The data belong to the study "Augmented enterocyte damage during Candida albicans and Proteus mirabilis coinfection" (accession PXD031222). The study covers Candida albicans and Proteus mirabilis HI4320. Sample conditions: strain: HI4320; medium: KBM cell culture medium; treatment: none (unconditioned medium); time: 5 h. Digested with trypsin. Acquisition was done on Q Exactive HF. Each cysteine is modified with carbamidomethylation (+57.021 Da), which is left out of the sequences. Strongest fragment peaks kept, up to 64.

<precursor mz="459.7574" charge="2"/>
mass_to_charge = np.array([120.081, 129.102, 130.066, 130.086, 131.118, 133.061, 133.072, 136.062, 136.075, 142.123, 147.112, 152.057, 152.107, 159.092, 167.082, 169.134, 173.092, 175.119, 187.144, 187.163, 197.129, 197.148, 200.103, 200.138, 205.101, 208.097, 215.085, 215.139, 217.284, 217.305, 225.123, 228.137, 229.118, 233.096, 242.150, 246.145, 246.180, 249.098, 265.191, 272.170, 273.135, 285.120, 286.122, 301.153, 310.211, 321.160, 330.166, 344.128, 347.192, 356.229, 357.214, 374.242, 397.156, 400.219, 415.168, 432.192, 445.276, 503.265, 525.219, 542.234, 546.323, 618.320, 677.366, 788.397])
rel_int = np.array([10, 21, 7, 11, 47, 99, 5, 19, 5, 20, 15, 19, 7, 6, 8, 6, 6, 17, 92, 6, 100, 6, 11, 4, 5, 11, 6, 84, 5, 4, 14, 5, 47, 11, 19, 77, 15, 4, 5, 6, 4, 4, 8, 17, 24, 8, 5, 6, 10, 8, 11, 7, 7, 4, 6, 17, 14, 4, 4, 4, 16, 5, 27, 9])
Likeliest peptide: LQMTAQVK (90%)
PTMs: none
Chemical formula: C39H71N11O12S
Mass error: -0.2 ppm
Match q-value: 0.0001
Source protein: Macrolide-specific efflux protein (macA, B4EV79)
Residues: 290-297
Protein's organism: Proteus mirabilis
Observed mass: 917.500 Da
Stretches of unproven order: L1-Q2
Fragment matches: 147.112 [y1], 246.180 [y2], 374.242 [y3], 445.276 [y4], 546.323 [y5], 677.366 [y6], 242.150 [b2], 129.102 [y1-H2O], 130.086 [y1-NH3], 356.229 [y3-H2O], 357.214 [y3-NH3], 788.397 [y7-NH3], 225.123 [b2-NH3]